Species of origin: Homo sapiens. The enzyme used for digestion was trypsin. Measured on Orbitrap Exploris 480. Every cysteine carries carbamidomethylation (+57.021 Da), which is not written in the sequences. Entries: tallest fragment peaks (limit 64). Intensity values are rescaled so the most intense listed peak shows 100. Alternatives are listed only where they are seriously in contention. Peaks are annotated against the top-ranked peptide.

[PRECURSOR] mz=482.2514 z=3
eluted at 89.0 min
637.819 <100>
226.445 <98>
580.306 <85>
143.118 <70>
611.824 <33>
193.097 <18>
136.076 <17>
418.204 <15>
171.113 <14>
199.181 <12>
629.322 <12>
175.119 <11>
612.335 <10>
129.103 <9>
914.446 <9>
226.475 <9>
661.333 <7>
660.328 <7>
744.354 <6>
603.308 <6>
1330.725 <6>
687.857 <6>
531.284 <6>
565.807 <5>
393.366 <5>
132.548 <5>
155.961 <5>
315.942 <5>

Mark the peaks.
175.119 is y(1) +R, 418.204 is y(4) +GGE, 531.284 is y(5) +L, 660.328 is y(6) +E, 580.306 is y(10)++, 637.819 is y(11)++ +D, 171.113 is b(2) +AV, 914.446 is b(8), 143.118 is a(2)

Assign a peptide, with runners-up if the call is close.
AVDTRLEELGGER, 99%

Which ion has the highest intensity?
m/z: 637.819 | Ion: y(11)++ | Description: the last 11 residues (DTRLEELGGER), charge 2+